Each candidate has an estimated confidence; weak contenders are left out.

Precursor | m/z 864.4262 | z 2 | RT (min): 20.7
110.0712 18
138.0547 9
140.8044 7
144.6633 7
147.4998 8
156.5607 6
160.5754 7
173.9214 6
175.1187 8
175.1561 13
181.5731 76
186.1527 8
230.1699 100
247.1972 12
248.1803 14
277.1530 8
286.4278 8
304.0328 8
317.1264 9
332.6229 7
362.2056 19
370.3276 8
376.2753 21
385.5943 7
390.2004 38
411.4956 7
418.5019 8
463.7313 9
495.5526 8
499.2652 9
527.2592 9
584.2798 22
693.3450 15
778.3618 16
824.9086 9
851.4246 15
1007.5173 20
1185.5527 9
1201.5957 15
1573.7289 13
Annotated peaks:
* 376.28 = y1 +K[TMT6plex]
* 851.42 = y5
* 1007.52 = y7 +GV
* 1201.60 = y9 +GH
* 390.20 = b1 +[TMT6plex]-C[Carbamidomethyl]
* 527.26 = b2 +H
* 584.28 = b3 +G
* 778.36 = b5 +HG
* 362.21 = a1
* 499.27 = a2
* 317.13 = GVC[Carbamidomethyl] internal
* 110.07 = immonium H
* 230.17 = cleaved tag
Hits:
#1 [TMT6plex]-C[Carbamidomethyl]HGHGVC[Carbamidomethyl]NSNK[TMT6plex], probability 0.99
Monoisotopic mass: 1726.8397 Da
Precursor mass error: -1.1 ppm
Matched intensity: 51%
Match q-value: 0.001
Source protein: Disintegrin and metalloproteinase domain-containing protein 9 (Adam9, Q61072)
Location: 650-660
Organism: Mus musculus
Neutral mass: 1726.838 Da
Order not shown by the fragments: C7-N10

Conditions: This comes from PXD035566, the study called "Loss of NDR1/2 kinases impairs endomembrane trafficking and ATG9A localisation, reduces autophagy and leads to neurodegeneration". The sample originates from Mus musculus. Conditions of this sample: strain: C57BL/6J background; material: hippocampus; time: postnatal day 20; extract: total proteome (phospho-enrichment flow-through), high-pH reversed-phase fraction; tmt mix: 5 control and 5 Ndr1/2 double knockout hippocampi; fraction: high-pH fraction 4. Proteins were subjected to digestion with trypsin. Mass spectrometer: Orbitrap Eclipse. Fragmentation method: HCD.